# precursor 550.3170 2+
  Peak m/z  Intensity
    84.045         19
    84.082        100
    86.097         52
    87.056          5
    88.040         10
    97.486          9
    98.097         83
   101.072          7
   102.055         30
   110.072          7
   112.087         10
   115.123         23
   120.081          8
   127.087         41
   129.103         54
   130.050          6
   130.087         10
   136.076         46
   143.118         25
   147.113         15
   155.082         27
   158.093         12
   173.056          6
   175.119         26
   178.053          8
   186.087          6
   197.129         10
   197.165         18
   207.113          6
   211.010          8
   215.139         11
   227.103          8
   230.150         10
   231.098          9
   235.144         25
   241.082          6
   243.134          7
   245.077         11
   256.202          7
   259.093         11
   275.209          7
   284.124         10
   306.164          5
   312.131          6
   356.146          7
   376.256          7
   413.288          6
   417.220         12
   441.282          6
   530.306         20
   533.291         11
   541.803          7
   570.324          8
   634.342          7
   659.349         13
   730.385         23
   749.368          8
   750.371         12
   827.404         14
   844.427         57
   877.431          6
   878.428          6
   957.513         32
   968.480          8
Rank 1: K(+14.02)LNAELANGR
Certainty: tentative
Competing matches: K(+14.02)LNAEIANGR (tentative)
Peak annotations under the best match: E-H2O immonium 84.045, L/I immonium 86.097, N immonium 87.056, E immonium 102.055, R-NH3 immonium 112.087, a1 115.123, y1-NH3 158.093, y1 175.119, b2 256.202, a4 413.288, y4 417.220, b4 441.282, y5 530.306, parent-NH3²⁺ 541.803, b5 570.324, y6 659.349, y7 730.385, y8-NH3 827.404, y8 844.427, y9 957.513

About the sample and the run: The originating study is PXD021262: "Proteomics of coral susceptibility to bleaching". Experimental condition: organism: Montipora capitata; material: coral tissue and skeletal matrix. The peptides come from proteins digested with trypsin. Which instrument and fragmentation? Q Exactive and HCD.